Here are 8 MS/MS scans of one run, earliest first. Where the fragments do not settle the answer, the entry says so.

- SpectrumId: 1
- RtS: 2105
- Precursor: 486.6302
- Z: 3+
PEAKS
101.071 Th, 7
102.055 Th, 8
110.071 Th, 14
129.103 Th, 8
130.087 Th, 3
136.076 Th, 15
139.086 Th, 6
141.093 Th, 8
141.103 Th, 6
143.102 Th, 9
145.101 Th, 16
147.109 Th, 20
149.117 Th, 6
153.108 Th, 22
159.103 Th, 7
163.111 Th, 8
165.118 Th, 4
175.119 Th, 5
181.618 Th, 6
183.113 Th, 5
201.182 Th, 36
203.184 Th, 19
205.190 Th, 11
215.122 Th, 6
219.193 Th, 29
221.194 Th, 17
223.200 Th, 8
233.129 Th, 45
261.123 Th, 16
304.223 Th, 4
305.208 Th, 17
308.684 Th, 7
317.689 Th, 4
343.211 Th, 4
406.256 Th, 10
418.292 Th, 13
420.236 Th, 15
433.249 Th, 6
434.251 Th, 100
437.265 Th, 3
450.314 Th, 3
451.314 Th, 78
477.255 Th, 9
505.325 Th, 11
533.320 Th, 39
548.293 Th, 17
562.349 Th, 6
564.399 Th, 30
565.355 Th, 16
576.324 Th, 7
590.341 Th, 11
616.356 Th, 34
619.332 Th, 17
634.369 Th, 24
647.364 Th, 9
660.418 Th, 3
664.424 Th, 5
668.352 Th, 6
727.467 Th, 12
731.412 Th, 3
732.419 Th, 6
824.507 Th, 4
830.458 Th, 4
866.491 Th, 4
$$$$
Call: [iTRAQ8plex]-EVTPYIK[iTRAQ8plex]
Match probability: 99%
Cleavages seen: 6 of 6
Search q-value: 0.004
What each peak is: 102.055 is imm E | 136.076 is imm Y | 305.208 is intact tag | 406.256 is a1 | 434.251 is b1 | 451.314 is y1 | 505.325 is a2 | 533.320 is b2 | 564.399 is y2 | 616.356 is b3-H2O | 634.369 is b3 | 727.467 is y3 | 731.412 is b4 | 824.507 is y4

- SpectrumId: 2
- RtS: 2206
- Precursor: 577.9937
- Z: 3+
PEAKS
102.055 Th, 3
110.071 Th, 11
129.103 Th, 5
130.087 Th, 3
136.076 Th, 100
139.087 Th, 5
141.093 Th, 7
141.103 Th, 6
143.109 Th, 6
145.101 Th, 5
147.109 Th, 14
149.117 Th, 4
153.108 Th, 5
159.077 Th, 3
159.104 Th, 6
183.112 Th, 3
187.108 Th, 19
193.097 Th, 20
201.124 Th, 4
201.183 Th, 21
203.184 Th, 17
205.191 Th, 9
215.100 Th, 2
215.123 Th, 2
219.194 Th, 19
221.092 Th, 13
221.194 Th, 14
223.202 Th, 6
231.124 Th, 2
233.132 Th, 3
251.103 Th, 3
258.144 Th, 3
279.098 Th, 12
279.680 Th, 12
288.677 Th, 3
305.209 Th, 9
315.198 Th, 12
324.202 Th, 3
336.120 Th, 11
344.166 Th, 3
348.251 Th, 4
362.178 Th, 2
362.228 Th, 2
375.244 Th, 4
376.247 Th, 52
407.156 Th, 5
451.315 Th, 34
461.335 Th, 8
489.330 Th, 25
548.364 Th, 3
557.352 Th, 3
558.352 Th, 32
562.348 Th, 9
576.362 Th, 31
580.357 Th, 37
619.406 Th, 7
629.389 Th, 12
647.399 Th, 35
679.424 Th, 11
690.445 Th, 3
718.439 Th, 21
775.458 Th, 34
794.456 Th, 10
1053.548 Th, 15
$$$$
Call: [iTRAQ8plex]-ALSAAGYDVEK[iTRAQ8plex]
Match probability: 99%
Cleavages seen: 10 of 10
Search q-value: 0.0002
What each peak is: 102.055 is imm E | 136.076 is imm Y | 159.077 is internal SA | 183.112 is internal LS-H2O | 187.108 is internal DV-CO | 193.097 is internal GY-CO | 201.124 is internal LS | 215.100 is internal DV | 221.092 is internal GY | 251.103 is internal YD-CO | 279.098 is internal YD | 305.209 is intact tag | 336.120 is internal GYD | 348.251 is a1 | 376.247 is b1 | 407.156 is internal AGYD | 451.315 is y1 | 461.335 is a2 | 489.330 is b2 | 548.364 is a3 | 558.352 is b3-H2O | 562.348 is y2-H2O | 576.362 is b3 | 580.357 is y2 | 619.406 is a4 | 629.389 is b4-H2O | 647.399 is b4 | 679.424 is y3 | 690.445 is a5 | 718.439 is b5 | 775.458 is b6 | 794.456 is y4 | 1053.548 is b8

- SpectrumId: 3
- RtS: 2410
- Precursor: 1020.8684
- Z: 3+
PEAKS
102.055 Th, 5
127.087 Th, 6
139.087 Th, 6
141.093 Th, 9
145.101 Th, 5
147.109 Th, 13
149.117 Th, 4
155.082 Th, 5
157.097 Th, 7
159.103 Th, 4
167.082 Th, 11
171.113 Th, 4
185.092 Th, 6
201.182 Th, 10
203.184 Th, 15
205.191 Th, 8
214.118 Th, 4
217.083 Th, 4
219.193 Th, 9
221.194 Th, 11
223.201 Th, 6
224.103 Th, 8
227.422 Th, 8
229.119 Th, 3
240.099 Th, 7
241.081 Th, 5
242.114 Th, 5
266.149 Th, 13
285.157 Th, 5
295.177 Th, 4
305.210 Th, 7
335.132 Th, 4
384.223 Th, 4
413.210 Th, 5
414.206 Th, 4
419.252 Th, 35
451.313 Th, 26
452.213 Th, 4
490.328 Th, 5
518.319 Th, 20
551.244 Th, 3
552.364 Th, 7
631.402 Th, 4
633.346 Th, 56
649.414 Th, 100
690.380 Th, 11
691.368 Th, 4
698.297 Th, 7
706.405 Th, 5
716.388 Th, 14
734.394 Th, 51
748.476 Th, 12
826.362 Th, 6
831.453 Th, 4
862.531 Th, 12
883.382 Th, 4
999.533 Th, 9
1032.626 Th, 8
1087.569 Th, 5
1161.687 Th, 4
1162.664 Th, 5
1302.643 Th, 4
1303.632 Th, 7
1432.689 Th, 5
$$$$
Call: [iTRAQ8plex]-NVDTPPASSEEQGPSVEGLNVPTK[iTRAQ8plex]
Match probability: 99%
Cleavages seen: 14 of 23
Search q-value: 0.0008
What each peak is: 102.055 is imm E | 127.087 is internal GP-CO | 155.082 is internal GP | 157.097 is internal PS-CO | 167.082 is internal PS-H2O | 171.113 is internal GL | 185.092 is internal PS | 214.118 is internal NV | 224.103 is internal GPS-H2O | 229.119 is internal VE | 242.114 is internal GPS | 266.149 is internal PPA | 305.210 is intact tag | 384.223 is internal GLNV | 419.252 is b1 | 451.313 is y1 | 490.328 is a2 | 518.319 is b2 | 552.364 is y2 | 631.402 is y3-H2O | 633.346 is b3 | 649.414 is y3 | 716.388 is b4-H2O | 734.394 is b4 | 748.476 is y4 | 831.453 is b5 | 862.531 is y5 | 999.533 is b7 | 1032.626 is y7 | 1161.687 is y8 | 1302.643 is b10

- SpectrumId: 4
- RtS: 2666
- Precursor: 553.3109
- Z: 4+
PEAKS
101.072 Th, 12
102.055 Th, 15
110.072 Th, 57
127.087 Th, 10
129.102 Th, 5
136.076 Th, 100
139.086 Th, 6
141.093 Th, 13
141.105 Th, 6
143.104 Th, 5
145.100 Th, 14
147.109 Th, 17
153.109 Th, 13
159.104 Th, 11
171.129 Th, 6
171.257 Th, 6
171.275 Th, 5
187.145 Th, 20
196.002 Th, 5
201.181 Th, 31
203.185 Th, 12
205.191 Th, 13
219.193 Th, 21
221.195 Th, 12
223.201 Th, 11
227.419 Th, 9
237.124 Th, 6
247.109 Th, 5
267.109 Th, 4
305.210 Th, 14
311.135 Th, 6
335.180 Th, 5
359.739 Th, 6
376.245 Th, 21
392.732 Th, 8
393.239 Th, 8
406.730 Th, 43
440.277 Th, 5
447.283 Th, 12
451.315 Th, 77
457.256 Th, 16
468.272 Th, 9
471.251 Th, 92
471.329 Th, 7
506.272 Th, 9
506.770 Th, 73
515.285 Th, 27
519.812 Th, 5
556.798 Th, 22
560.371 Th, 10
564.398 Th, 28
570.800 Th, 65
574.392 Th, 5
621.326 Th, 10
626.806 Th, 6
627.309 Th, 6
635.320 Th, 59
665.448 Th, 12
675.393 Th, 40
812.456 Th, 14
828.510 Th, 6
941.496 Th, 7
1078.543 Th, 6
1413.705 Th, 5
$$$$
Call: [iTRAQ8plex]-AALDHEAQELYTLK[iTRAQ8plex]
Match probability: 99%
Cleavages seen: 13 of 13
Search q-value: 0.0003
What each peak is: 101.072 is imm Q | 102.055 is imm E | 110.072 is imm H | 136.076 is imm Y | 267.109 is internal HE | 305.210 is intact tag | 376.245 is b1 | 406.730 is b5++ | 447.283 is b2 | 451.315 is y1 | 471.251 is b6++ | 506.770 is b7++ | 560.371 is b3 | 564.398 is y2 | 570.800 is b8++ | 626.806 is b9-NH3++ | 627.309 is b9-NH3++ 13C | 635.320 is b9++ | 665.448 is y3 | 675.393 is b4 | 812.456 is b5 | 828.510 is y4 | 941.496 is b6

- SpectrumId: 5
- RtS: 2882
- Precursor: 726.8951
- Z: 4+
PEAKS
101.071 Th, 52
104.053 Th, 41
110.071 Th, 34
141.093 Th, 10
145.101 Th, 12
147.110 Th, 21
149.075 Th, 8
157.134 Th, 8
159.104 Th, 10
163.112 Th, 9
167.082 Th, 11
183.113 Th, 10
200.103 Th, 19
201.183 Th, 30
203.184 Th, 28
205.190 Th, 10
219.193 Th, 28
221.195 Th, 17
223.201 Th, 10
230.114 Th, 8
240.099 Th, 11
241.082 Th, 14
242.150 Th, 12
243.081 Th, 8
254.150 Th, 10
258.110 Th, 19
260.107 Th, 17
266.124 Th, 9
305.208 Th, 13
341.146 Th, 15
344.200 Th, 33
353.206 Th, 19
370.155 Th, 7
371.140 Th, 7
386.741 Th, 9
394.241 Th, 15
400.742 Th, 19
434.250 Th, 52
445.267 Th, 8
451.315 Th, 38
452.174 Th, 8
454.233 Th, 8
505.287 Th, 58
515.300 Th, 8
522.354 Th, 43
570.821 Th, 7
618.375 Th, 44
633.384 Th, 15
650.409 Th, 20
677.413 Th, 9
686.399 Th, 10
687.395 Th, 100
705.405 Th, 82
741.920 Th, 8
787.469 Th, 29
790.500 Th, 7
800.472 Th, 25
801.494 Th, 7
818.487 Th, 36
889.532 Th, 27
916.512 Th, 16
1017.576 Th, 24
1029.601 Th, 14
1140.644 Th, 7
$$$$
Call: [iTRAQ8plex]-EALSLAQMQEQTLQLEHQAK[iTRAQ8plex]
Match probability: 99%
Cleavages seen: 14 of 19
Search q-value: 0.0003
What each peak is: 101.071 is imm Q | 104.053 is imm M | 110.071 is imm H | 200.103 is internal AQ | 230.114 is internal QT | 240.099 is internal QE-H2O | 242.150 is internal LQ | 258.110 is internal QE | 260.107 is internal QM | 266.124 is internal HQ | 394.241 is y4++ | 434.250 is b1 | 451.315 is y1 | 505.287 is b2 | 515.300 is y6++ | 522.354 is y2 | 570.821 is y7-NH3++ | 618.375 is b3 | 633.384 is y3-NH3 | 650.409 is y3 | 677.413 is a4 | 686.399 is y9++ | 687.395 is b4-H2O | 705.405 is b4 | 741.920 is y10-NH3++ | 787.469 is y4 | 800.472 is b5-H2O | 818.487 is b5 | 889.532 is b6 | 916.512 is y5 | 1017.576 is b7 | 1029.601 is y6 | 1140.644 is y7-NH3

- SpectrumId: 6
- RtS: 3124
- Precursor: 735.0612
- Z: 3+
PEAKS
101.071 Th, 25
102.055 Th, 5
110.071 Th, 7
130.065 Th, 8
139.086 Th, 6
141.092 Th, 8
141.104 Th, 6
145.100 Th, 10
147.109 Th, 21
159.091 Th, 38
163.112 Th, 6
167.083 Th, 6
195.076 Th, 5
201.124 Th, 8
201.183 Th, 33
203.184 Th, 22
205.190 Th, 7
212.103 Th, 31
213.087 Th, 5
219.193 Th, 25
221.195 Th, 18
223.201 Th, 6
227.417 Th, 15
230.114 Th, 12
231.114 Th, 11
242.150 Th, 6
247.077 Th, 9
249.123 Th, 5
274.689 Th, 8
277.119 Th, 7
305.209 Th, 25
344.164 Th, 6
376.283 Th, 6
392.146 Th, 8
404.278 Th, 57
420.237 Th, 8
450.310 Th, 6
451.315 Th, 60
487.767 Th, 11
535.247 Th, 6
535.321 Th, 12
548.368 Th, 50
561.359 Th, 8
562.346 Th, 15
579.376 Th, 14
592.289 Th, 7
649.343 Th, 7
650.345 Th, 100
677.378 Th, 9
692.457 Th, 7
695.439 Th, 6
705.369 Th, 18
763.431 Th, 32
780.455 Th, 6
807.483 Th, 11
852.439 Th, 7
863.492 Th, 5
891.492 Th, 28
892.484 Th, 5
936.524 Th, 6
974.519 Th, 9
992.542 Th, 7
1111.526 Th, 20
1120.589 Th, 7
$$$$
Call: [iTRAQ8plex]-VMDLQTQFEDLQK[iTRAQ8plex]
Match probability: 99%
Cleavages seen: 12 of 12
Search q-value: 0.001
What each peak is: 101.071 is imm Q | 102.055 is imm E | 305.209 is intact tag | 376.283 is a1 | 392.146 is internal FED | 404.278 is b1 | 451.315 is y1 | 535.321 is b2 | 561.359 is y2-H2O | 562.346 is y2-NH3 | 579.376 is y2 | 650.345 is b3 | 692.457 is y3 | 763.431 is b4 | 807.483 is y4 | 863.492 is a5 | 891.492 is b5 | 936.524 is y5 | 974.519 is b6-H2O | 992.542 is b6 | 1120.589 is b7

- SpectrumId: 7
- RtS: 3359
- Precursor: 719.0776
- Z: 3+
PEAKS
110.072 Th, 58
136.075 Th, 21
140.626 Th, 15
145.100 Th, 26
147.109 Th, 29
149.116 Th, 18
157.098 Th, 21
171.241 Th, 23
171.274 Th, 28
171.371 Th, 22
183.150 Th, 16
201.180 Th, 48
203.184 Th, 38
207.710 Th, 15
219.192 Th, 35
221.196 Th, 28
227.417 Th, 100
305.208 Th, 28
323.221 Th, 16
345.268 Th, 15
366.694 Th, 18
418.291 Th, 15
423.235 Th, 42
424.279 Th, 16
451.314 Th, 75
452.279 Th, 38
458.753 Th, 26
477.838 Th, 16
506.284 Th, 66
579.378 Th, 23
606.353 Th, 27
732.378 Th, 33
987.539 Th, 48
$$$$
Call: [iTRAQ8plex]-SNPELAALFESIQK[iTRAQ8plex]
Match probability: 45%
Competing matches: [iTRAQ8plex]-SNPELAAIFESIQK[iTRAQ8plex] [45%]
What each peak is, assuming the first: 305.208 is intact tag | 451.314 is y1 | 506.284 is b2 | 579.378 is y2 | 732.378 is b4 | 987.539 is b7

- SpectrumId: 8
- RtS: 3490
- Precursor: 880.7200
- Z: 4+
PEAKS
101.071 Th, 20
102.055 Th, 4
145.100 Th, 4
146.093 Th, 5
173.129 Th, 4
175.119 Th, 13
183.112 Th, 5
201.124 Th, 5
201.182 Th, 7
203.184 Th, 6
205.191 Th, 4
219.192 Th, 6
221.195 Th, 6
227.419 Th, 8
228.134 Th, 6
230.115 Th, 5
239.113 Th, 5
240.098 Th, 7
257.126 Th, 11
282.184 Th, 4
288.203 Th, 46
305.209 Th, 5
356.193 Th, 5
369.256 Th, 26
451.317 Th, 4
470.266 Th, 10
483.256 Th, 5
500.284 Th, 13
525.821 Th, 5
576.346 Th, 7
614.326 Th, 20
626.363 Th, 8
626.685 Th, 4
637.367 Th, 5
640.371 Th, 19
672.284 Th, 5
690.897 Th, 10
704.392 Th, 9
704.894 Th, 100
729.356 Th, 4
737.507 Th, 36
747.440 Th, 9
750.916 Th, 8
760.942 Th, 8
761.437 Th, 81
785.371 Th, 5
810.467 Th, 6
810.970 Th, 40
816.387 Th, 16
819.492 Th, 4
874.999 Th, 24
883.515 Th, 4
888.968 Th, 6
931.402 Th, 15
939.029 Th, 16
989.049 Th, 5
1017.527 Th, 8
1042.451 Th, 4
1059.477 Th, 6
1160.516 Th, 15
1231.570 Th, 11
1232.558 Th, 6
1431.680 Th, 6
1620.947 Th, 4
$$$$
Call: [iTRAQ8plex]-K[iTRAQ8plex]PSETQELVQQVLSLATQDSDNPDLR
Match probability: 99%
Cleavages seen: 20 of 25
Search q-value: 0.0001
What each peak is: 101.071 is imm Q | 102.055 is imm E | 173.129 is internal LS-CO | 175.119 is y1 | 183.112 is internal LS-H2O | 201.124 is internal LS | 228.134 is internal VQ | 230.115 is internal TQ | 257.126 is internal QQ | 288.203 is y2 | 305.209 is intact tag | 356.193 is internal VQQ | 369.256 is b1++ | 483.256 is y4-NH3 | 500.284 is y4 | 525.821 is b4++ | 576.346 is b5++ | 614.326 is y5 | 640.371 is b6++ | 672.284 is internal PSETQE | 704.894 is b7++ | 729.356 is y6 | 737.507 is b1 | 761.437 is b8++ | 810.970 is b9++ | 816.387 is y7 | 874.999 is b10++ | 931.402 is y8 | 939.029 is b11++ | 1042.451 is y9-NH3 | 1059.477 is y9 | 1160.516 is y10 | 1231.570 is y11 | 1431.680 is y13 | 1620.947 is b9

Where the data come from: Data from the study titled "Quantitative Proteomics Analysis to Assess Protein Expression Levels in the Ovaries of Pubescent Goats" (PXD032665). Origin (species): Capra hircus. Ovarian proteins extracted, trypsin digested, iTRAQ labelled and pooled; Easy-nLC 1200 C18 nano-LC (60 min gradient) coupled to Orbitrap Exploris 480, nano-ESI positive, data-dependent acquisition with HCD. Sample conditions: strain: Anhui white goat; material: ovary; itraq mix: prepubertal and pubertal ovaries. Proteolysis was carried out with trypsin.